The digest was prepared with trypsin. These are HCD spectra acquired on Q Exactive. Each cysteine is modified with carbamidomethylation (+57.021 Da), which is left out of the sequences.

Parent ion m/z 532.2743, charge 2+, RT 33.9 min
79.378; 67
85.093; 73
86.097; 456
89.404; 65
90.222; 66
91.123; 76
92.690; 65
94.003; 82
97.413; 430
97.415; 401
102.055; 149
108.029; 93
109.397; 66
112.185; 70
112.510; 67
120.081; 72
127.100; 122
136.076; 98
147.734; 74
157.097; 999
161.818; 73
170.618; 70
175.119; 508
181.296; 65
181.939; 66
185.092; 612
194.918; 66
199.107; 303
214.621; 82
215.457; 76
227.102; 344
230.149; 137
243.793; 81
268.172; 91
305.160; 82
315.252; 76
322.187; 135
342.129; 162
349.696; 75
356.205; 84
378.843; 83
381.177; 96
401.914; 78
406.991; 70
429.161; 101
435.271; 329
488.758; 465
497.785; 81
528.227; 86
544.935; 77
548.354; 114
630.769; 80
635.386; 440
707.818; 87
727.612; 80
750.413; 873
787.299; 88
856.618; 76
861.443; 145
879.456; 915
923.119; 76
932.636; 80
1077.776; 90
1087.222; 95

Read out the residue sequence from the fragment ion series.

Precursor (2+) at m/z 532.2743: neutral mass 1062.534 Da.

From the C-terminus, the y series, with water plus one proton (19.018) as its origin:
y1 175.119: +156.101 = R
y2 322.187: +147.068 = F
y3 435.271: +113.084 = L/I
y4 548.354: +113.083 = L/I
y5 635.386: +87.032 = S
y6 750.413: +115.027 = D
y7 879.456: +129.043 = E
Last y -> MH+ (whole peptide): 184.09 = a gap consistent with P + S

In the b series, reading runs from the N-terminus and begins at a proton (1.007):
b2 185.092: +184.085 = a gap consistent with P + S
b4 429.161: +244.069 = a gap consistent with D + E, or M(+15.99) + P

These singly charged ions give only part of the sequence: {184.085}EDSLLFR. Read L as L or I.

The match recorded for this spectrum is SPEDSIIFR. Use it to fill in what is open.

184.085 Da is SP, whose residues add up to 184.085.
The whole peptide comes to 1062.535 Da, against 1062.534 measured.

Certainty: near certain
Interpreted peaks:
  86.10 imm L/I
  102.06 imm E
  120.08 imm F
  157.10 a2
  175.12 y1
  185.09 b2
  199.11 PE-CO internal
  227.10 PE internal
  305.16 y2-NH3
  322.19 y2
  342.13 PED internal
  429.16 b4
  435.27 y3
  488.76 y8++
  548.35 y4
  635.39 y5
  750.41 y6
  861.44 y7-H2O
  879.46 y7